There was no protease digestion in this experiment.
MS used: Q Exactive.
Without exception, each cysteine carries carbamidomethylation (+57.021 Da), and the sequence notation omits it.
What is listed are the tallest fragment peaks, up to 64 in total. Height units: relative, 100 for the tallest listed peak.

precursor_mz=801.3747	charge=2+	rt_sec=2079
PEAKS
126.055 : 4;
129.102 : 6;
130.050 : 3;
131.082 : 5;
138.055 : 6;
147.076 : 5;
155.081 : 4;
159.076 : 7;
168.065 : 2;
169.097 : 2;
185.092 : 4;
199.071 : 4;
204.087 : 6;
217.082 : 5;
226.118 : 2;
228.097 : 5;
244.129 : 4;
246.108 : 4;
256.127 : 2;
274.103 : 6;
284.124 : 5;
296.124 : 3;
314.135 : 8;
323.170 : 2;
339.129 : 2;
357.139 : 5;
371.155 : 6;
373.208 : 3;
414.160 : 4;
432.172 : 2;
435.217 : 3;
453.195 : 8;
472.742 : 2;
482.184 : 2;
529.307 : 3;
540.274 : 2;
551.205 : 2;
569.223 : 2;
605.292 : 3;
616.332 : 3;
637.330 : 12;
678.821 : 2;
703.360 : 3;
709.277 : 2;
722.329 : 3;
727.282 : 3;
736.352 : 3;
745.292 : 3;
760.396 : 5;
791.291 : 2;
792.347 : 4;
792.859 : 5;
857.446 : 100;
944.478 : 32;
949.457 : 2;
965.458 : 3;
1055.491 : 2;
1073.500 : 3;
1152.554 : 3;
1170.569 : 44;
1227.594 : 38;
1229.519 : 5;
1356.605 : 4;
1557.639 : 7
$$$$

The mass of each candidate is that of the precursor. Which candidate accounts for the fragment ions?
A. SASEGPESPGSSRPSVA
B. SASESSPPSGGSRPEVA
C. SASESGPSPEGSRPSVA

Option A: SASEGPESPGSSRPSVA.

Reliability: 99%
Identified fragments:
131.082 a2
155.081 internal GP
159.076 b2
185.092 internal SP
199.071 internal SE-H2O
217.082 internal SE
228.097 b3-H2O
246.108 b3
274.103 internal SEG
284.124 internal EGP
296.124 internal PES-H2O
314.135 internal PES
357.139 b4-H2O
371.155 internal SEGP
373.208 y4
414.160 b5-H2O
432.172 b5
472.742 y10^2
529.307 y5
605.292 y13-H2O^2
616.332 y6
678.821 y14^2
703.360 y7
722.329 y15^2
727.282 b8-H2O
745.292 b8
760.396 y8
792.859 parent-NH3^2
857.446 y9
944.478 y10
1152.554 y12-H2O
1170.569 y12
1227.594 y13
1229.519 b13